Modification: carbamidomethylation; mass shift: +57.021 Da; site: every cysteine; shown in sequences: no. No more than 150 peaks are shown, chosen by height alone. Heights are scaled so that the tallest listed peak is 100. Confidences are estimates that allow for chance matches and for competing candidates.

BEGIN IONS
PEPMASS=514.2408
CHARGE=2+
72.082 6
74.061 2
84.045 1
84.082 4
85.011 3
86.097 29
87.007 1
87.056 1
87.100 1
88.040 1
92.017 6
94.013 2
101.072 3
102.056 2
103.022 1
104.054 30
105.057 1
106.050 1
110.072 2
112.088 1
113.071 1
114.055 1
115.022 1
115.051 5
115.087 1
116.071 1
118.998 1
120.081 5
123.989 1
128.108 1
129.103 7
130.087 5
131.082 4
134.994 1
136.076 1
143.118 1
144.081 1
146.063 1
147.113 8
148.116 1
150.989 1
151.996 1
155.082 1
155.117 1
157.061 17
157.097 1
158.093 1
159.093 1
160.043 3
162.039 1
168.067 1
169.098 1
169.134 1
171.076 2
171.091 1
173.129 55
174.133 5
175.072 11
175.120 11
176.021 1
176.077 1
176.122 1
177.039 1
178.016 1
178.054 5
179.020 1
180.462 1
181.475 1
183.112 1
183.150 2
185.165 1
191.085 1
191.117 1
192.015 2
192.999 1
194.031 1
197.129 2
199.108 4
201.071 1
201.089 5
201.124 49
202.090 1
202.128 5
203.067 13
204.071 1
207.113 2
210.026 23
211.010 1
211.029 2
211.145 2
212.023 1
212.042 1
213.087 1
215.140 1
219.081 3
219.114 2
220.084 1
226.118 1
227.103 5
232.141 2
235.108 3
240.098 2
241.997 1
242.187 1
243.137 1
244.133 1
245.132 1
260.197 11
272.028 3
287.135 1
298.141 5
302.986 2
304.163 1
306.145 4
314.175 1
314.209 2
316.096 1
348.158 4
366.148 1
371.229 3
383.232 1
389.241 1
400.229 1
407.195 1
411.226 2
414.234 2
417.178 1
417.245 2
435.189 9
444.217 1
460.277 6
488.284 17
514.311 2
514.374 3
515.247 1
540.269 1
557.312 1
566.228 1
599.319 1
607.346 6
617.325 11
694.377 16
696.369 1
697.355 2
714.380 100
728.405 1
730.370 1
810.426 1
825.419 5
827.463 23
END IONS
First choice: SDMSFAEIK (99%)
Formula: C44H70N10O16S
Monoisotopic mass: 1026.4692 Da
Mass error: -2.1 ppm
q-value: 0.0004
Protein: Pro-cathepsin H (CTSH, P09668)
Residues: 83-91
Measured neutral mass: 1026.467 Da
Marked peaks: imm(M) at 104.05; imm(L/I) at 86.10; y6 at 694.38; b2 at 203.07; a2 at 175.07; y2 at 260.20; int SFAE at 435.19; y1 at 147.11; y1-18 at 129.10; y5 at 607.35; y4 at 460.28; y7 at 825.42; imm(F) at 120.08; y1-17 at 130.09; int SFA at 306.15; imm(K-17) at 84.08; int FAE at 348.16; y3-18 at 371.23; imm(E) at 102.06; imm(E-18) at 84.05; y3 at 389.24; imm(L/I)+i at 87.10; b3-18 at 316.10; int MSF at 366.15; imm(M)+i at 105.06; y2-18 at 242.19; imm(D) at 88.04; a2+i at 176.08; b2+i at 204.07; y1+i at 148.12

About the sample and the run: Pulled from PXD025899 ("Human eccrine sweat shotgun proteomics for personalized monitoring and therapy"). Origin (species): Homo sapiens. Cleavage enzyme: trypsin. Instrument = Q Exactive Plus. Charge deconvolution was applied to those fragments whose charge was readable.